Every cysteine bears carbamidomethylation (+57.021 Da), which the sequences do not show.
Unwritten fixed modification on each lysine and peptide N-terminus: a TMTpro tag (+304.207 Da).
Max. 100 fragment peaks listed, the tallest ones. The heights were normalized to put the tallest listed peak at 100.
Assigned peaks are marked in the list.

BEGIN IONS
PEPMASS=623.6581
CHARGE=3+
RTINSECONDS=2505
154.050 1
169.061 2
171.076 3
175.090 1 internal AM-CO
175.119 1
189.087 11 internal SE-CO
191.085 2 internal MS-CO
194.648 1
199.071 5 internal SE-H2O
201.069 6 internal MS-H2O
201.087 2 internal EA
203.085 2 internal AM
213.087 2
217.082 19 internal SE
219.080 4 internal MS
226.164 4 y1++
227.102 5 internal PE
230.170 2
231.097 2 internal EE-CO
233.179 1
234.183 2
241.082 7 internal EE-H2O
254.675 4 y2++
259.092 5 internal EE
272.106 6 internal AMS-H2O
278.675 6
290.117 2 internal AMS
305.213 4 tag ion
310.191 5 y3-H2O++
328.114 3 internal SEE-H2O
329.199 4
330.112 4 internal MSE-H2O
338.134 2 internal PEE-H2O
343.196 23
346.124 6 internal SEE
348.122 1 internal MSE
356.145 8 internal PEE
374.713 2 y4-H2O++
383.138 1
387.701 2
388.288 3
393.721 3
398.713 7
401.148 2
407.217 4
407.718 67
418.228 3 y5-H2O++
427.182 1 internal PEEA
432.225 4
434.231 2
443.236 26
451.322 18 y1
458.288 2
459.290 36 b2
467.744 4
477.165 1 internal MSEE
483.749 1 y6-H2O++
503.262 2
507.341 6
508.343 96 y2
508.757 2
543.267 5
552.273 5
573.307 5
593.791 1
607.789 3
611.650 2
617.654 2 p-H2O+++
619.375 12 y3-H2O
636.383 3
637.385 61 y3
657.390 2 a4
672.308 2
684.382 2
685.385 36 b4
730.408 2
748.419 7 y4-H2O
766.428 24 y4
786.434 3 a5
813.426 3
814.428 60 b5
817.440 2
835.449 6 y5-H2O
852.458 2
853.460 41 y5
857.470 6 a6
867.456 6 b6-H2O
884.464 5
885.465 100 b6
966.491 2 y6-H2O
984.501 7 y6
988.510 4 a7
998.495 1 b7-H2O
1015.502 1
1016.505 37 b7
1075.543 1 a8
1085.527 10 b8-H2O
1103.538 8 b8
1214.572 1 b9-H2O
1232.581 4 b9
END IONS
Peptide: PGPEEAMSEEGK
Confidence: secure
Calculated monoisotopic mass: 1867.9483 Da
Precursor error: +2.2 ppm
Cleavages seen: 9 of 11
Protein match: Microtubule-associated protein 1A (Map1a, Q9QYR6)
Protein positions: 1045-1056
Taxon: Mus musculus
Observed mass: 1867.952 Da

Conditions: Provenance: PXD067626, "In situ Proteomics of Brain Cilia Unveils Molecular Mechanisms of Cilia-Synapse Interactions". The analysed material came from Mus musculus. Sample details: extract: streptavidin-enriched biotinylated proteins; fraction: fraction 2. Proteolysis was carried out with trypsin. Fragmentation was done with HCD.